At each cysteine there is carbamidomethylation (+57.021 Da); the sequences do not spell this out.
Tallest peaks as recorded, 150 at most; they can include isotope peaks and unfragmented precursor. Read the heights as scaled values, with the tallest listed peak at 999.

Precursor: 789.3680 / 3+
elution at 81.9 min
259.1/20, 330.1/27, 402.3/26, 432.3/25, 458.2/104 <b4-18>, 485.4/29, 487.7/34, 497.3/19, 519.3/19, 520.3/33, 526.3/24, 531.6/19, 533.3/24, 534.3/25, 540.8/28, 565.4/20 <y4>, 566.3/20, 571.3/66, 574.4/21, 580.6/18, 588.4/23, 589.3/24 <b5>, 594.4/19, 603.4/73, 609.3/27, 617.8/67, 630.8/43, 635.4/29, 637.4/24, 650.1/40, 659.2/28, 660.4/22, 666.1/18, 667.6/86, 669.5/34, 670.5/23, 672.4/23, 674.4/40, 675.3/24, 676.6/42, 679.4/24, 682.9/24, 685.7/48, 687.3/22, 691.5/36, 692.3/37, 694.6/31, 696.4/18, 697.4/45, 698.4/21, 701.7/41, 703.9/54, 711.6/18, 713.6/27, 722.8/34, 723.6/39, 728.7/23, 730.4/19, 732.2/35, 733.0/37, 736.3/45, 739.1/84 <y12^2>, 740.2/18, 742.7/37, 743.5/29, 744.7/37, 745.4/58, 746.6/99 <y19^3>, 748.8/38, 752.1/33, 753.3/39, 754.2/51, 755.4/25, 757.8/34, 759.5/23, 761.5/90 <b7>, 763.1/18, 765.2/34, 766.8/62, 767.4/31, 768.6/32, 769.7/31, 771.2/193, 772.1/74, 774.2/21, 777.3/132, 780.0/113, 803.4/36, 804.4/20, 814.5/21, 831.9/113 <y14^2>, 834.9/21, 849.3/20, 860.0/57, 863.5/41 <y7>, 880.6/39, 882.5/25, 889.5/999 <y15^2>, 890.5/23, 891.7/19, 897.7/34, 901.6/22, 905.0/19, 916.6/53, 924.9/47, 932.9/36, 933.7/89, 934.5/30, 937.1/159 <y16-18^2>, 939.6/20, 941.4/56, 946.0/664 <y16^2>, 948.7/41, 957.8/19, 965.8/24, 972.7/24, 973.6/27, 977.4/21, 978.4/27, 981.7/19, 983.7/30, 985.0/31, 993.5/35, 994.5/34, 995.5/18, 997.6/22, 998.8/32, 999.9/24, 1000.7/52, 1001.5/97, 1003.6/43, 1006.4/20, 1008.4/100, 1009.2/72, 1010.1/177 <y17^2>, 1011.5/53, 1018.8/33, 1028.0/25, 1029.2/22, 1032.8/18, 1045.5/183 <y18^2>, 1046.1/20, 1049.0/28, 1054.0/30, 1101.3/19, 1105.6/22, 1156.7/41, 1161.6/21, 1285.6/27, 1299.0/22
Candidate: EFAQLN[Deamidated]GEEINEQPSNFKDR
Conf.: almost certain, 98%
Other possibilities: none
PTMs: deamidation on N6; Calculated monoisotopic mass: 2365.0822 Da; Intensity explained: 36%; Protein: Chaperone protein DnaJ (dnaJ, A6QHC2); Residues: 352-371; Taxon: Staphylococcus aureus; Neutral mass: 2365.082 Da; Residues whose order the peaks leave open: E9-Q13, P14-N16, F17-R20

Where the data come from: Species sampled: Staphylococcus aureus subsp. aureus str. Newman. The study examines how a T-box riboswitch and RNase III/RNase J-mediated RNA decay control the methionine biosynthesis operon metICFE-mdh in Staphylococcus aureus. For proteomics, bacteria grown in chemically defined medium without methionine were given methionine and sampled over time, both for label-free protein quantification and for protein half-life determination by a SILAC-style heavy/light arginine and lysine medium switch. The proteins underwent trypsin digestion. Fragmentation type: CID. The fragment scans are low resolution (about ±0.5 m/z).